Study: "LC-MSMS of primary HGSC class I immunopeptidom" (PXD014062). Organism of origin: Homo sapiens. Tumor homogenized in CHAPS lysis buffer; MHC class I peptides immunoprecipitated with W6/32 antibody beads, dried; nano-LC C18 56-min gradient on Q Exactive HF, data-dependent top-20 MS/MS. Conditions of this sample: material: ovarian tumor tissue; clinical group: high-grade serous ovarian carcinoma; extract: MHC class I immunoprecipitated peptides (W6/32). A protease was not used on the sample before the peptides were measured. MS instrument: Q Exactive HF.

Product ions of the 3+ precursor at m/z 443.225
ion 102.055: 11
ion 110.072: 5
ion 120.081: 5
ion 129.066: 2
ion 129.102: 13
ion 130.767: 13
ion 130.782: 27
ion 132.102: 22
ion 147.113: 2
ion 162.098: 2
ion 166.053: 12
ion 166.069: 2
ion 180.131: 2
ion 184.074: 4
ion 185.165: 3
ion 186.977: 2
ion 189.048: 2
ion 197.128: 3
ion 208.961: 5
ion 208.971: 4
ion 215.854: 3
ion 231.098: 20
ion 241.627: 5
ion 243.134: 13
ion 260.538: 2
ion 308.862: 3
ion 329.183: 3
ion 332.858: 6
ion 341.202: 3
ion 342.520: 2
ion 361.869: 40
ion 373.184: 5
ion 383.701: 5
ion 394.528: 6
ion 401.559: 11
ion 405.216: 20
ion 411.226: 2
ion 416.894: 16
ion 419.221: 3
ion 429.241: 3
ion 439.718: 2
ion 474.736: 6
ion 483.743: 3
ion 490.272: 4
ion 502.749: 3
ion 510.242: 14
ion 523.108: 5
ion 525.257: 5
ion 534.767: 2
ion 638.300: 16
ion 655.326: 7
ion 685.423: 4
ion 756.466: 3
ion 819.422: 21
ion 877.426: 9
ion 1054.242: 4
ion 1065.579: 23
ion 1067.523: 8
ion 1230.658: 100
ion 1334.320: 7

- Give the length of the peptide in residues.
  Residue count: 11.

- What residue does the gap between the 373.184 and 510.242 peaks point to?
  Subtraction gives 137.058, which matches the residue mass of histidine (H) (137.059).

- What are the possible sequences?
  RESHQKATEEL
Confidence: 99%
Lower-ranked matches: n/a

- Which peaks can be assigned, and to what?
  - y1, 132.102
- b3, 373.184
- b4, 510.242
- b5, 638.300
- b6²⁺, 383.701
- b7²⁺, 419.221
- b9, 1067.523
- y2-H2O, 243.134
- b7-H2O, 819.422
- b9-H2O²⁺, 525.257
- imm. E, 102.055
- imm. H, 110.072

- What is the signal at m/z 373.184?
  Identity of m/z 373.184: b3 - the first 3 residues (RES), charge 1+.

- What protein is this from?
  Interferon-induced GTP-binding protein Mx2 (MX2, P20592), residues 394 to 404.

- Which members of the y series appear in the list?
  y1.

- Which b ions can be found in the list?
  b3, b4, b5, b6, b7 and b9.